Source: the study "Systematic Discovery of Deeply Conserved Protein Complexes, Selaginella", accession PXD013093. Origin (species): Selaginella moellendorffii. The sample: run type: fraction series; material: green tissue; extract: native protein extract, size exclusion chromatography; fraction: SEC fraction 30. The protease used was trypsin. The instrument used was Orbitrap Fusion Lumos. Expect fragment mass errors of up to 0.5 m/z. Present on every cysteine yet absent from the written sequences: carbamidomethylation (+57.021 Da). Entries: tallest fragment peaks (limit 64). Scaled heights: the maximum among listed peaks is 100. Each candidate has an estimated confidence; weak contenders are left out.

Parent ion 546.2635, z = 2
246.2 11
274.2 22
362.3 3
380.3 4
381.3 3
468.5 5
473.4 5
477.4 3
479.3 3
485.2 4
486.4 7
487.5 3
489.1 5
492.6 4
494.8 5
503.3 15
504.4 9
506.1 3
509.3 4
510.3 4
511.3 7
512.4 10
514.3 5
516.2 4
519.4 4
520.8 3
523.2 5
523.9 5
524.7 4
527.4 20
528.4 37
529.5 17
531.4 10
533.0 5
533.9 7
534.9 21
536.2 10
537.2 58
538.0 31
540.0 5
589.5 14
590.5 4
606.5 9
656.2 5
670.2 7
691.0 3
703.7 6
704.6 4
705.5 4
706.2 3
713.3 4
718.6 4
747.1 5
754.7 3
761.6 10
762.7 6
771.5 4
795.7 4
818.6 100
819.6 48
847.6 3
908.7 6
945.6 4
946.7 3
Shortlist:
1. SWGGDPM[Oxidation]VVK, near certain, 99%
PTMs: oxidation on M7; Chemical formula: C48H74N12O15S; Calculated monoisotopic mass: 1090.5117 Da; Precursor mass error: +0.7 ppm; Matched intensity: 46%; Bond coverage: 5 of 9; From protein: Methyltransferase domain-containing protein (SELMODRAFT_86924, D8R816); Location: 238-247; Residues the ladder does not order: S1-W2, G4-D5, M7-V9
Peak assignments: y4 at 492.6, y5 at 589.5, y7 at 761.6, y8 at 818.6, b2 at 274.2, b5 at 503.3, b9 at 945.6, b5-H2O at 485.2, y2 or a2 at 246.2, parent-H2O²⁺ at 537.2, y5 isotope at 590.5, y7 isotope at 762.7, y8 isotope at 819.6